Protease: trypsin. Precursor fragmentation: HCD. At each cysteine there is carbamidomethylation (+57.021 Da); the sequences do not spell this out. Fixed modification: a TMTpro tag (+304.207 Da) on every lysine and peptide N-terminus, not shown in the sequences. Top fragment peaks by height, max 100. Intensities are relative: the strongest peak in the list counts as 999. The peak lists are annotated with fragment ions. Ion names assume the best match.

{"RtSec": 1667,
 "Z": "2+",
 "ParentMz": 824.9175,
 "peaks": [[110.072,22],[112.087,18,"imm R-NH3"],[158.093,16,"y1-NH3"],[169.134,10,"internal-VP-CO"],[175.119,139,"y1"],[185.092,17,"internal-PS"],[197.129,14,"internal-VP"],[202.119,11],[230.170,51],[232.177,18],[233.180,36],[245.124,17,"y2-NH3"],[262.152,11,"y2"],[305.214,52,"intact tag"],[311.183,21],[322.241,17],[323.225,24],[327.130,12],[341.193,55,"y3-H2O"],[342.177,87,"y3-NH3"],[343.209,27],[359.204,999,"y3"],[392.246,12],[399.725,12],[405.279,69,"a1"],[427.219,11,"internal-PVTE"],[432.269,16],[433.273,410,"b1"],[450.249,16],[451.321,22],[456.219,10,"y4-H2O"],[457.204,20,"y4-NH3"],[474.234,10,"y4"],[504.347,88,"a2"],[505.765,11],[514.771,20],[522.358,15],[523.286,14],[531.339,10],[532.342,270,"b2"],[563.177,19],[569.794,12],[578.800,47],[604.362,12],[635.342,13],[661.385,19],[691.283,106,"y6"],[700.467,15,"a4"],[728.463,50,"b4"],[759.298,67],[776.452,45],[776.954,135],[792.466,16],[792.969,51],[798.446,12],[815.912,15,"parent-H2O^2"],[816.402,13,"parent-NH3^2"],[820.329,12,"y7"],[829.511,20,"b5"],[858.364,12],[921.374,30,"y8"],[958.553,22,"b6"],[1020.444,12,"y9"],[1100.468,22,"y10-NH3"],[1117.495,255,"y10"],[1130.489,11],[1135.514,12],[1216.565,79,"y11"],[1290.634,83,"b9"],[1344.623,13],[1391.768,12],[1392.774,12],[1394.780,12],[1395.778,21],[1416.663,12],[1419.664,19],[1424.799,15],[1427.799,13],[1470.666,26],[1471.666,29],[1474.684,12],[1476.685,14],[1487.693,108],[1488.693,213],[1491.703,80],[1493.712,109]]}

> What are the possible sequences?
  QVPVTEGCDPSR - 99%

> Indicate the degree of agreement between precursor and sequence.
From the calculated m/z, 824.9178, an error of -0.4 ppm follows.